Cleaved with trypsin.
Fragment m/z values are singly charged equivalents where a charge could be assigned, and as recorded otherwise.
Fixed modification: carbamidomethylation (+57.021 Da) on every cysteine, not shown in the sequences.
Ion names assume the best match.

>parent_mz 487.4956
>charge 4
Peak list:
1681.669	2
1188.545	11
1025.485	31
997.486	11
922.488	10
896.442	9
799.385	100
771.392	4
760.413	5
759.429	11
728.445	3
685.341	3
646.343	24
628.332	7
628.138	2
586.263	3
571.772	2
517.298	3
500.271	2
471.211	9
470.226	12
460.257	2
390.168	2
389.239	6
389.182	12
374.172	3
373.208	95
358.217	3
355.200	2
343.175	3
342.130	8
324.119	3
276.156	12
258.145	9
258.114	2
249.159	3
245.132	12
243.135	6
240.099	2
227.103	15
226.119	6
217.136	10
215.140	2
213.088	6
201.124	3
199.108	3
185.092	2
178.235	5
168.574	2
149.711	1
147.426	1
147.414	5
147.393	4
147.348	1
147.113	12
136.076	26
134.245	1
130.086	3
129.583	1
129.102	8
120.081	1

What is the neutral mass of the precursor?
Taking the proton mass 1.00728 off the m/z and then multiplying by 4 gives 1945.953 Da.

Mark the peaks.
mz,ion
799.385,b6+
1025.485,b8+
136.076,imm(Y)
646.343,y5+
227.103,internal PE
276.156,y2+
147.113,y1+
997.486,a8+
1188.545,b9+
759.429,y6+
922.488,y7+
896.442,b7+
258.145,y2-H2O+
129.102,y1-H2O+
628.332,y5-H2O+
243.135,internal IE
389.239,y3+
771.392,a6+
343.175,b5++
130.086,y1-NH3+
517.298,y4+
685.341,b5+
199.108,internal PE-CO
390.168,internal PEY
500.271,y4-NH3+
215.140,internal IE-CO

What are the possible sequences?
{"HRYEVNPEYIEQLEK": 0.99}